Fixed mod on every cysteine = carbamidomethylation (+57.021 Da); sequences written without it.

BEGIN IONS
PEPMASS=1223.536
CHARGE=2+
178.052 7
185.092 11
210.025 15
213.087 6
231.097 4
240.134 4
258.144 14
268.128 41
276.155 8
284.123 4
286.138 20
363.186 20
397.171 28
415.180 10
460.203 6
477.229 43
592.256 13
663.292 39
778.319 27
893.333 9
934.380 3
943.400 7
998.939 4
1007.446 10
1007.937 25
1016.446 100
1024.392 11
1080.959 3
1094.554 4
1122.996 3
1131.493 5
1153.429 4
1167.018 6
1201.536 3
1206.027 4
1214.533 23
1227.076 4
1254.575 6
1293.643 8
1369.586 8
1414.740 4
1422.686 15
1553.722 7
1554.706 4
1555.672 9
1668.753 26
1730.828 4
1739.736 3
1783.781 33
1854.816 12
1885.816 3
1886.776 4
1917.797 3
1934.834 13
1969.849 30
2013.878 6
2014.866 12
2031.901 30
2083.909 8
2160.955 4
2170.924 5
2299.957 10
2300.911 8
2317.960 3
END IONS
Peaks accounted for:
276.155,y_2
363.186,y_3
477.229,y_4
592.256,y_5
663.292,y_6
778.319,y_7
1024.392,y_9
1153.429,y_10
1934.834,y_17
2031.901,y_18
1016.446,y_18++
2160.955,y_19
1080.959,y_19++
1131.493,y_20++
1167.018,y_21++
185.092,b_2
286.138,b_3
415.180,b_4
1094.554,b_10
1293.643,b_12
1422.686,b_13
1553.722,b_14
1668.753,b_15
1783.781,b_16
1854.816,b_17
1969.849,b_18
2083.909,b_19
2170.924,b_20
2299.957,b_21
460.203,y_4-NH3
1917.797,y_17-NH3
2013.878,y_18-H2O
2014.866,y_18-NH3
1007.446,y_18-H2O++
1007.937,y_18-NH3++
268.128,b_3-H2O
397.171,b_4-H2O
258.144,a_3
1214.533,parent-H2O++
213.087,int TE-H2O
231.097,int TE
1554.706,b_14 isotope
Likeliest peptide: [+42.0106]-AATEPPSLREQAEMDDADNSEK (confident)
Modified residues: acetylation on the N-terminus | Elemental formula: C98H156N28O43S | Cleavages seen: 16 of 21 | Organism: Mus musculus

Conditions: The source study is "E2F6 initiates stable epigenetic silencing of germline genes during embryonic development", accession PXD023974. The sample was obtained from Mus musculus. Experimental condition: strain: E14TG2a embryonic stem cells; material: nuclear extract; genotype: control (no tagged E2F6); treatment: anti-HA immunoprecipitation. Tandem mass spectra were obtained on Q Exactive Plus.